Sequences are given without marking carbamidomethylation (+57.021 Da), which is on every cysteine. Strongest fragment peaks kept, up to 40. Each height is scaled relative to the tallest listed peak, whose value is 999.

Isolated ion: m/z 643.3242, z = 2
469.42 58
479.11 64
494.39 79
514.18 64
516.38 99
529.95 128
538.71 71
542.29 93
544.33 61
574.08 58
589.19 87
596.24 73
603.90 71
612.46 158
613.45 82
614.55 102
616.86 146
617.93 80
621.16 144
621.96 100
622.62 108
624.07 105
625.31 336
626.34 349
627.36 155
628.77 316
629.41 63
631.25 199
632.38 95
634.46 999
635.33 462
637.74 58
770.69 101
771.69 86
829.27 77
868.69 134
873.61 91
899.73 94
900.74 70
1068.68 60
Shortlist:
* NSGQEEPVNIAK (prob. 0.99)
Molecular formula: C53H88N16O21
Calculated monoisotopic mass: 1284.6310 Da
Mass error: +2.2 ppm
Share of listed intensity explained: 26%
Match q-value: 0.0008
Order not fixed by the main ion series: N1-Q4, E6-P7, V8-I10, A11-K12
Peak assignments: 544.33 y5 | 770.69 y7 | 899.73 y8 | 516.38 b5 | 1068.68 b10 | 634.46 precursor-H2O++ | 900.74 y8 isotope

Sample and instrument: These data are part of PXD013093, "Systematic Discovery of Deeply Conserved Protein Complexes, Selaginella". The sample was obtained from Selaginella moellendorffii. Recorded for this sample: run type: fraction series; material: green tissue; extract: native protein extract, size exclusion chromatography; fraction: SEC fraction 30. The proteins underwent trypsin digestion. The mass spectrometer used for acquisition was Orbitrap Fusion Lumos. MS2 resolution: low (0.5 m/z tolerance).